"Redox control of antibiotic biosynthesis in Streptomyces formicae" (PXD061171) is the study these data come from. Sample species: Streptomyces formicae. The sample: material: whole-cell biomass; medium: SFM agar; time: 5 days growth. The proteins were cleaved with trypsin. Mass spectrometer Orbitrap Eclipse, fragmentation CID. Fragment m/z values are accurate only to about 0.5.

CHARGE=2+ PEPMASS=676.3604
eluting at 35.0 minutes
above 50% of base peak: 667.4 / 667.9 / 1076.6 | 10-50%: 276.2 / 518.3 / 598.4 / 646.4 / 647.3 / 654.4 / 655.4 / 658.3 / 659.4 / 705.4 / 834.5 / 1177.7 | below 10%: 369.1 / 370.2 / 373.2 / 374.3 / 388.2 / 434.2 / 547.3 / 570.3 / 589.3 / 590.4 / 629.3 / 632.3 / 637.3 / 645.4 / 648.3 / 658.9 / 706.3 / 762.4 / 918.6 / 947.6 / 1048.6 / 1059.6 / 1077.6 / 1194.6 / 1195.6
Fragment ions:
276.2,y2
518.3,y4
762.4,y6
918.6,y7
434.2,b1
590.4,b2
705.4,b3
834.5,b4
947.6,b5
1076.6,b6
1177.7,b7
589.3,b7++
388.2,y3-NH3
629.3,y5-H2O
1059.6,b6-NH3
1048.6,a6
667.4,prec-H2O++
706.3,b3 M+1
1077.6,b6 M+1
Match: [+304.2071]-ERDELETR (confidence 0.99)
Chemical formula: C49[13C]7H95N15[15N]2O21
Intensity explained: 54%
Bond coverage: 7 of 7
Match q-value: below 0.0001
Measured neutral mass: 1350.706 Da
Order not shown by the fragments: none